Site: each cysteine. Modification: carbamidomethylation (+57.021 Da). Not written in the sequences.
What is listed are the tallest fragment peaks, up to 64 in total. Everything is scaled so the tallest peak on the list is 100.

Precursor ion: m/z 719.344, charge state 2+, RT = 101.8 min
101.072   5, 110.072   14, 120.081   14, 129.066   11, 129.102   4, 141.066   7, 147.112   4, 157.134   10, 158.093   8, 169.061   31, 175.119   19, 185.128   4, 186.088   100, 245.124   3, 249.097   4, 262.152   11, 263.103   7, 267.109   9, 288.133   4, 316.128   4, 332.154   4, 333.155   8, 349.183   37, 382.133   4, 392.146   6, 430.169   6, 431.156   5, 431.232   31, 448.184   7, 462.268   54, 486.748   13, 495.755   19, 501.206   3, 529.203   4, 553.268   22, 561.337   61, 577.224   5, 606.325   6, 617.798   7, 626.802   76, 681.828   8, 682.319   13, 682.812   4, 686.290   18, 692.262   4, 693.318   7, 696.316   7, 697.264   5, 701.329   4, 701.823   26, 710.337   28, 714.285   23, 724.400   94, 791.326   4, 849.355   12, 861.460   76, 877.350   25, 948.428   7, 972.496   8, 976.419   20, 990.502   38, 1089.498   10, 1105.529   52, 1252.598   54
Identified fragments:
186.088: b(2)
724.400: y(6)
861.460: y(7)
626.802: y(10)++
561.337: y(5)
1252.598: y(10)
462.268: y(4)
1105.529: y(9)
990.502: y(8)
349.183: y(3)
431.232: y(7)++
169.061: b(2)-NH3
710.337: prec-H2O++
877.350: b(7)
714.285: b(6)
553.268: y(9)++
976.419: b(8)
495.755: y(8)++
175.119: y(1)
686.290: a(6)
110.072: imm H
120.081: imm F
682.319: y(11)-NH3++
486.748: y(8)-H2O++
849.355: a(7)
262.152: y(2)
1089.498: b(9)
267.109: internal EH
158.093: a(2)
681.828: y(11)-H2O++
972.496: y(8)-H2O
333.155: b(3)
948.428: a(8)
263.103: internal FD
617.798: y(10)-H2O++
448.184: b(4)
430.169: b(4)-H2O
392.146: internal FDE
101.072: imm Q
431.156: b(4)-NH3
577.224: b(5)
697.264: b(6)-NH3
529.203: internal FDEH
332.154: y(3)-NH3
316.128: b(3)-NH3
249.097: internal EH-H2O
245.124: y(2)-NH3
Candidate: GQFDEHYVLSSR [99%]
Modified residues: none | Bonds covered: 10 of 11 | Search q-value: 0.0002 | From protein: Creatine kinase S-type, mitochondrial (CKMT2, P17540) | Location: 153-164 | Species: Homo sapiens | Peptide ends: one end was not made by the enzyme | Order taken from the database: G1-Q2

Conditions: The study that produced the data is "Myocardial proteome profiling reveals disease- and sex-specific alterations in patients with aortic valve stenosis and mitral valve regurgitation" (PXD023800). Species of origin: Homo sapiens. Left ventricular myocardial biopsies from patients with aortic valve stenosis, mitral valve regurgitation and healthy donor hearts were profiled by label-free proteomics to find disease- and sex-specific protein changes. Individual samples were measured on an Orbitrap Fusion, and a pooled reference peptide mix from all groups was measured on a Q Exactive HF-X. Experimental condition: run type: pooled QC; method: Q Exactive HF-X, label-free data-dependent acquisition, unfractionated. The peptides result from digestion with trypsin. These are HCD spectra.